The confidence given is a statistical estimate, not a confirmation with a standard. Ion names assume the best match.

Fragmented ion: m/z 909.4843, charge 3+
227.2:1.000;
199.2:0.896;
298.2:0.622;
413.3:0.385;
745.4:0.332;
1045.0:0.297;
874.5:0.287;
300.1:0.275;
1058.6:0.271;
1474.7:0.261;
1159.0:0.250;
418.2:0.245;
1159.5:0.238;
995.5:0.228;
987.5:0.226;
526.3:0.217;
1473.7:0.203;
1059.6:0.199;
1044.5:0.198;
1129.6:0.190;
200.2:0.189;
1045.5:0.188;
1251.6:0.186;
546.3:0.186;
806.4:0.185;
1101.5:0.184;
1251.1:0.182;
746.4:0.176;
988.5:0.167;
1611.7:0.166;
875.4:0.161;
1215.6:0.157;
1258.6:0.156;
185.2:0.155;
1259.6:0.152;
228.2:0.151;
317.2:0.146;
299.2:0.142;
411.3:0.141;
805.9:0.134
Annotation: b2 at 227.2; a2 at 199.2; b3 at 298.2; b8++ at 413.3; y7 at 745.4; y19++ at 1045.0; y8 at 874.5; y3-NH3 at 300.1; y10 at 1058.6; y21++ at 1159.0; y4 at 418.2; y18++ at 995.5; y9 at 987.5; b5 at 526.3; y14 at 1473.7; y10 iso1 at 1059.6; y11 at 1129.6; y5 at 546.3; y15++ at 806.4; y20++ at 1101.5; y23++ at 1251.1; y7 iso1 at 746.4; y9 iso1 at 988.5; y8 iso1 at 875.4; y22++ at 1215.6; y12 at 1258.6; y12 iso1 at 1259.6; y3 at 317.2; b4 at 411.3
Best match: LLALDIVSQYHSQEAALEAQQTAVK
Est. probability: 99%
PTMs: none | Precursor error: +0.9 ppm | Share of listed intensity explained: 80% | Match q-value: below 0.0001 | From protein: Tyrosine--tRNA ligase (tyrS, Q119C0) | Residues the ladder does not order: Q9-Y10, S12-Q13, A19-Q20, A23-K25

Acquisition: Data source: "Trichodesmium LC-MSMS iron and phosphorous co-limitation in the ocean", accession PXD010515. The origin of the sample is Trichodesmium erythraeum IMS101. Sample conditions: strain: IMS101. Digestion enzyme: trypsin. Instrument: Orbitrap Fusion. The fragment scans are low resolution (about ±0.5 m/z).